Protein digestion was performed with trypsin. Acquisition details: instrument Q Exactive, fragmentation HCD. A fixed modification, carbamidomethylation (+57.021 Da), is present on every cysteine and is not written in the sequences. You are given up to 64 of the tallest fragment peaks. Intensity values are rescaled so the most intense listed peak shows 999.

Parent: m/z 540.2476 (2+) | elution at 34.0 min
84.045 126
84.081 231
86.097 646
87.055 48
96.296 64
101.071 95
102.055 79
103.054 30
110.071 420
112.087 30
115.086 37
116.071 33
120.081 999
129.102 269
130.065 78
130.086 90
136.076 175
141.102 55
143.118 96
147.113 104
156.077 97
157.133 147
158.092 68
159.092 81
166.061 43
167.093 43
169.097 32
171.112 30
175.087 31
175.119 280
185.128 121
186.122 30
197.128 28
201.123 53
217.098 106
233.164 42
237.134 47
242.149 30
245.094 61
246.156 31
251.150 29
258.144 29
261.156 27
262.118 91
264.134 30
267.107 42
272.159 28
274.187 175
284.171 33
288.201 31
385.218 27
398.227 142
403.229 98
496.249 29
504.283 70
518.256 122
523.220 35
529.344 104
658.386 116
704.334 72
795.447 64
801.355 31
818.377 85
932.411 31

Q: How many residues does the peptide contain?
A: The peptide is 8 residues long.

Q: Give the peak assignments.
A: y1+ = 175.119, y2+ = 274.187, y3+ = 403.229, y4+ = 518.256, y5+ = 704.334, y6+ = 818.377, y7+ = 932.411, b2+ = 262.118, y1-NH3+ = 158.092, y3-H2O+ = 385.218, y6-NH3+ = 801.355, b2-NH3+ = 245.094, imm E-H2O = 84.045, imm N = 87.055, imm E = 102.055, imm R-NH3 = 112.087, imm F = 120.081, imm W = 159.092

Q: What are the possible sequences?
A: FNNWDEVR (99%)

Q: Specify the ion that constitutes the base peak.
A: For m/z 120.081, the assignment is imm F: the immonium ion of phenylalanine.

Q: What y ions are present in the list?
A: y1, y2, y3, y4, y5, y6 and y7.